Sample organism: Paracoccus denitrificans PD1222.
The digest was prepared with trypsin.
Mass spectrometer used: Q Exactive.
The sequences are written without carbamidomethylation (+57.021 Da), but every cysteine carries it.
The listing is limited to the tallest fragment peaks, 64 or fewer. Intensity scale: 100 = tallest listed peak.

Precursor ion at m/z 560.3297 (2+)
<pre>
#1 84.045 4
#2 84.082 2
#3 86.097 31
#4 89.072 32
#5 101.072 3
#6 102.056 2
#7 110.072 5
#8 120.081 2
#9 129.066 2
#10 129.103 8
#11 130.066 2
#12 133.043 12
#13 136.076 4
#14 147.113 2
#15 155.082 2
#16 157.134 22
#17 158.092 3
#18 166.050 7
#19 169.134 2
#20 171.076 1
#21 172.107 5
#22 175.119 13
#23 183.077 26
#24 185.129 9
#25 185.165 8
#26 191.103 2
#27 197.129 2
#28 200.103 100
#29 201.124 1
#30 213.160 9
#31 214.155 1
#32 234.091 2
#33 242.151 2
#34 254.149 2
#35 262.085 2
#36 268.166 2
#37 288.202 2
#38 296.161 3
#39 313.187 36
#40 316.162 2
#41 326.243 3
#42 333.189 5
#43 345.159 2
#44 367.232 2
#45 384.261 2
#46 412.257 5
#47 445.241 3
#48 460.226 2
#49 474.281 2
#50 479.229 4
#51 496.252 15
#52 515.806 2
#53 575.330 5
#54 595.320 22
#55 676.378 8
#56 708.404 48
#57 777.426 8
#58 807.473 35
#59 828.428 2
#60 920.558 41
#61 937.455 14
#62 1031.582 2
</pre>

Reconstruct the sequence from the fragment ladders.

Neutral precursor mass: 1118.645 Da, from m/z 560.3297 at charge 2+.

y ladder from the C-terminus, baseline water + proton = 19.018:
y1 175.119: +156.101 = R
y3 333.189: +158.070 = a gap that could be A + S, or G + T
y4 496.252: +163.063 = Y
y5 595.320: +99.068 = V
y6 708.404: +113.084 = L/I
y7 807.473: +99.069 = V
y8 920.558: +113.085 = L/I
Going from the last y ion to the whole peptide (MH+): 199.09 = a gap that could be A + Q

Series: b; read from: N-terminus; start: a proton (1.007):
b2 200.103: +199.096 = a gap that could be A + Q
b3 313.187: +113.084 = L/I
b4 412.257: +99.070 = V

Reading, N- to C-terminus: [199.096]LVLVY[158.070]R (unresolved stretches are given as masses). Mass does not tell L from I, so L stands for either.

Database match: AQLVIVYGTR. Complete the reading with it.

AQ weighs 199.096, for the gap of 199.096.
GT weighs 158.069, for the gap of 158.070.
Calculated mass 1118.645 Da; observed 1118.645 Da.

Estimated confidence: almost certain
Fragment matches: 200.103 = b(2), 708.404 = y(6), 920.558 = y(8), 313.187 = b(3), 807.473 = y(7), 86.097 = immonium L/I, 183.077 = b(2)-NH3, 595.320 = y(5), 496.252 = y(4), 175.119 = y(1), 213.160 = int(LV), 185.165 = int(LV-CO), 412.257 = b(4), 333.189 = y(3), 172.107 = a(2), 479.229 = y(4)-NH3, 84.045 = immonium Q-NH3, 136.076 = immonium Y, 296.161 = b(3)-NH3, 326.243 = int(LVI), 101.072 = immonium Q, 158.092 = y(1)-NH3, 384.261 = a(4), 515.806 = y(9)-H2O++, 316.162 = y(3)-NH3, 1031.582 = y(9)-NH3, 242.151 = int(QL), 214.155 = int(QL-CO)